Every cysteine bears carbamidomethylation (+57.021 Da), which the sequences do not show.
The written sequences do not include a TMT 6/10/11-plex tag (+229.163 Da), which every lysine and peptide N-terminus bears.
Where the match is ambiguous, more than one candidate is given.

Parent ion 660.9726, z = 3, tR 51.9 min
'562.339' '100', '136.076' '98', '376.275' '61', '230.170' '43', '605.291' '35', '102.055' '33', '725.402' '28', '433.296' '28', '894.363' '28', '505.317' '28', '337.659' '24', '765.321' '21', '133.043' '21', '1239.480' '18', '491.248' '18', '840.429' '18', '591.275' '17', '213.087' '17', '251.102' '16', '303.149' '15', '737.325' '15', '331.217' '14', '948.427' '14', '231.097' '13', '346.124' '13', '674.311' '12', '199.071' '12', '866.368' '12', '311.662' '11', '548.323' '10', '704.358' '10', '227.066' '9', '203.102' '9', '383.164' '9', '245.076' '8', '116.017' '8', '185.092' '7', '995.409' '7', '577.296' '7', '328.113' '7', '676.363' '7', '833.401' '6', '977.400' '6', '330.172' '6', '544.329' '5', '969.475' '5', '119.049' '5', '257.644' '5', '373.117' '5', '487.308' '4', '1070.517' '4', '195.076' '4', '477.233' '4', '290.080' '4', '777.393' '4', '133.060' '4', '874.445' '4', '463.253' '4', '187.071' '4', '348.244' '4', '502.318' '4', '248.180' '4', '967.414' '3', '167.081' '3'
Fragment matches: 102.055 is imm. E, 133.043 is imm. C(cam), 230.170 is intact tag, 376.275 is y1, 433.296 is y2, 477.233 is b2, 591.275 is b3, 676.363 is a4, 704.358 is b4, 833.401 is b5, 948.427 is b6
Interpretation: SCNIEDCPDNNGK
Match confidence: 0.90
Next best: none close
Modifications: only the fixed ones | Elemental formula: C73[13C]8H131N21[15N]2O30S2 | Mass error: -6.2 ppm | Bond coverage: 7 of 12 | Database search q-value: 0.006 | Taxon: Mus musculus | Precursor neutral mass: 1979.896 Da | Order not shown by the fragments: S1-C2, C7-N11

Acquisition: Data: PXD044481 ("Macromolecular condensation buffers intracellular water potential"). Organism: Mus musculus. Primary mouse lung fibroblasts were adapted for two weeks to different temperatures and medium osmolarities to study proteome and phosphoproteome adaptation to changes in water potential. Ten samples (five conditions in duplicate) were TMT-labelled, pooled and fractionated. Sample details: material: primary lung fibroblasts; tmt channels: control, hypoosmotic, hyperosmotic, low temperature, high temperature (duplicates) mixed in one run. Digested with trypsin. Fragmentation was carried out by HCD, with Q Exactive as the instrument.